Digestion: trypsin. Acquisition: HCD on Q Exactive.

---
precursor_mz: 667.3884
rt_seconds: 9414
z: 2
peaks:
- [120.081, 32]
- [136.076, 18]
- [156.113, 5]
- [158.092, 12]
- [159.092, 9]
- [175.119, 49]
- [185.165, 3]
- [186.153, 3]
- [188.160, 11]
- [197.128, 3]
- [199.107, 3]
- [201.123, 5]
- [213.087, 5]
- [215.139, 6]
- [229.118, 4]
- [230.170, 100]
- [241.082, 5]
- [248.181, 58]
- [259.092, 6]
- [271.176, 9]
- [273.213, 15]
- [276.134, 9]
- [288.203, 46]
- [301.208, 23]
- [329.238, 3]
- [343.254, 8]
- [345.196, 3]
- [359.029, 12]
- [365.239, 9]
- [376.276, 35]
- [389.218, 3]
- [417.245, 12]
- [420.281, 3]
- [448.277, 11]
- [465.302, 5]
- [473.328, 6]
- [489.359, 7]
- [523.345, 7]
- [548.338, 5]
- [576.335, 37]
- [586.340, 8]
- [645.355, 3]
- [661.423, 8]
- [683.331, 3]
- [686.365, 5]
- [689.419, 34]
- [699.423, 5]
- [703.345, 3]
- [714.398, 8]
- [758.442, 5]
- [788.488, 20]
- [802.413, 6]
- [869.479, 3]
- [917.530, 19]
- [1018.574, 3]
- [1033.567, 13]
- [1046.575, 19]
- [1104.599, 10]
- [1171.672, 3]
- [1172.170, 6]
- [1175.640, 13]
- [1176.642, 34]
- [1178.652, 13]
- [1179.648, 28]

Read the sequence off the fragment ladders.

The precursor m/z of 667.3884 at charge 2+ translates to a neutral mass of 1332.762 Da.

Here is the y series, read from the C-terminus and starting from water plus a proton (19.018):
y1 175.119: +156.101 = R
y2 288.203: +113.084 = L/I
y3 417.245: +129.042 = E
y5 645.355: +228.110 = a gap that may be D + L/I, or E + V, or M + P (this step gives no order)
y6 758.442: +113.087 = L/I
y8 1033.567: +275.125 = a gap that may be F + Q (this step gives no order)
The whole peptide (MH+) lies 300.20 above the last y ion, matching A with the terminal +229.16

b series, N-terminal residue first, counted from a proton (1.007):
b1 301.208: +300.201 = A with the terminal +229.16
b2 448.277: +147.069 = F
b3 576.335: +128.058 = Q
b4 689.419: +113.084 = L/I
b5 788.488: +99.069 = V
b6 917.530: +129.042 = E
b7 1046.575: +129.045 = E
From the last b ion to the whole peptide (MH+, less water): 269.18 = a gap that may be L/I + R (this step gives no order)

The matched sequence, (tmt)-AFQLVEEIR, has a theoretical mass of 1332.760 Da. Note that the steps do not separate L from I.

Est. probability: 99%
Identified fragments: 175.119 y1 | 288.203 y2 | 417.245 y3 | 645.355 y5 | 758.442 y6 | 1033.567 y8 | 301.208 b1 | 448.277 b2 | 576.335 b3 | 689.419 b4 | 788.488 b5 | 917.530 b6 | 1046.575 b7 | 158.092 y1-NH3 | 271.176 y2-NH3 | 869.479 y7-NH3 | 273.213 a1 | 420.281 a2 | 548.338 a3 | 661.423 a4 | 1018.574 a7 | 201.123 int(VE-CO) | 229.118 int(VE) | 241.082 int(EE-H2O) | 259.092 int(EE) | 276.134 int(FQ) | 389.218 int(FQL) | 120.081 F immonium | 230.170 whole tag